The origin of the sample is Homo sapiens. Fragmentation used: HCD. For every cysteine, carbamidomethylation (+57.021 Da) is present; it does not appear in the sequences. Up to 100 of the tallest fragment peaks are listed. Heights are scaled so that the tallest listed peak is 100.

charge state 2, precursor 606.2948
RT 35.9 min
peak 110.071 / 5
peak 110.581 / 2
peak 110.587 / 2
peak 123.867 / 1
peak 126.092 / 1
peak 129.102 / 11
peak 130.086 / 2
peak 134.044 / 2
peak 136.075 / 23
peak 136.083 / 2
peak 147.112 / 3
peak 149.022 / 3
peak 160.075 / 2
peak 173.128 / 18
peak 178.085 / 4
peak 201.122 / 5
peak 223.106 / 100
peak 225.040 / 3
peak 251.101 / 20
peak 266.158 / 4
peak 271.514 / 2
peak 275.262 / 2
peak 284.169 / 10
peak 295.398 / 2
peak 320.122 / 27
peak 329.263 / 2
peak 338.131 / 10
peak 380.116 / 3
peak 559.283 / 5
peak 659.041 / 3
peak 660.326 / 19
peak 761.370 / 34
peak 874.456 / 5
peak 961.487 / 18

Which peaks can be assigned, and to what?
{"y1": 147.112, "y2": 284.169, "y5": 559.283, "y6": 660.326, "y7": 761.370, "y8": 874.456, "y9": 961.487, "b2": 251.101, "b3": 338.131, "y1-H2O": 129.102, "y1-NH3": 130.086, "y2-H2O": 266.158, "b3-H2O": 320.122, "a2": 223.106, "internal-SL-CO": 173.128, "internal-SL": 201.122, "Imm-H": 110.071, "Imm-Y": 136.075}

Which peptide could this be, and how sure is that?
SYSLTTSSTHK (0.99)

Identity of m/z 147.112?
What appears at m/z 147.112 is y1, namely the last residue (K), charge 1+.